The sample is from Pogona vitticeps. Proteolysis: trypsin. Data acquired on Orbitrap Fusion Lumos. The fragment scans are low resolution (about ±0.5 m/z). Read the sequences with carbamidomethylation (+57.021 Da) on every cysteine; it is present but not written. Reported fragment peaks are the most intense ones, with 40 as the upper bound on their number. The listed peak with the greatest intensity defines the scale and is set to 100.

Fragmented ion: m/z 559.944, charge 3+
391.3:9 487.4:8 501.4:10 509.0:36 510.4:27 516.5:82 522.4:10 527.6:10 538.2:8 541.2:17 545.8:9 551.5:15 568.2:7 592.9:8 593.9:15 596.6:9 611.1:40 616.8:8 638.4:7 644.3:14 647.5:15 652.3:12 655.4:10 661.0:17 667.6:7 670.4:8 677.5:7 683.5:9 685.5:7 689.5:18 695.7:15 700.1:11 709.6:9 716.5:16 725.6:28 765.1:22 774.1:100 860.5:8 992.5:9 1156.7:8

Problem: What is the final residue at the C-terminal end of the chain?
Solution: K, lysine.

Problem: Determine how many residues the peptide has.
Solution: Residues: 14.

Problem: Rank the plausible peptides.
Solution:
1. MPEEAQTEDKKPFK - 0.99

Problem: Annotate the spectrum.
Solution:
y3: 391.3
y5: 647.5
y8: 992.5
y10²⁺: 596.6
y11²⁺: 661.0
y12²⁺: 725.6
y13²⁺: 774.1
b4: 487.4
b11²⁺: 644.3
y4-H2O: 501.4
y12-H2O²⁺: 716.5
y13-H2O²⁺: 765.1
b9²⁺ or y13³⁺: 516.5

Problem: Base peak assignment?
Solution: That's y13²⁺ at m/z 774.1, in other words the last 13 residues (PEEAQTEDKKPFK), charge 2+.

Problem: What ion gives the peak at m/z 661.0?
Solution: m/z 661.0 is identified as y11²⁺, representing the last 11 residues (EAQTEDKKPFK), charge 2+.

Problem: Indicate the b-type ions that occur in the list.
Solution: b4 and b11.